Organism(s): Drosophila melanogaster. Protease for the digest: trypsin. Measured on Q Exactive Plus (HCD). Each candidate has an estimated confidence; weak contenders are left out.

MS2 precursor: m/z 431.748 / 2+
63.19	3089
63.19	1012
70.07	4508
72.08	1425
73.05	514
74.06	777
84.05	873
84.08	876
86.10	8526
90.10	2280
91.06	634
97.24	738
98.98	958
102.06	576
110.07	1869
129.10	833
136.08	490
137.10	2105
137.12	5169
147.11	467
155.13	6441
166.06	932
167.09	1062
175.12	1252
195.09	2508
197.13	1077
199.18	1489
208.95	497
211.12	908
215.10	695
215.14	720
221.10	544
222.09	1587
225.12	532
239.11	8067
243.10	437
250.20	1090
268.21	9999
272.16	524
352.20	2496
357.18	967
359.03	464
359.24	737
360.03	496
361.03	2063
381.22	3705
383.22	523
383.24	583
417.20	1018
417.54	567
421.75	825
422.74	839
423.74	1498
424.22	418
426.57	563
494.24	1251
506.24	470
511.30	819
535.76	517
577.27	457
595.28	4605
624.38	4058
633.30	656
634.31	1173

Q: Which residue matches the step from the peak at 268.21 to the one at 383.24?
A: Observed difference: 115.03. Matching residue: aspartate (D). Residue mass: 115.03.

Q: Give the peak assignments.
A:
268.21 → y2
86.10 → immonium L/I
239.11 → b2
155.13 → y1
137.12 → y1-H2O
595.28 → b5
624.38 → y5
381.22 → y6²⁺
352.20 → b3
110.07 → immonium H
494.24 → int(HLQD)
250.20 → y2-H2O
357.18 → int(LQD)
211.12 → a2
84.05 → immonium Q-NH3
422.74 → precursor-H2O²⁺
511.30 → y4
74.06 → a1
383.24 → y3
221.10 → b2-H2O
577.27 → b5-H2O

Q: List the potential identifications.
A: THLQDLK(+8.01) [99%]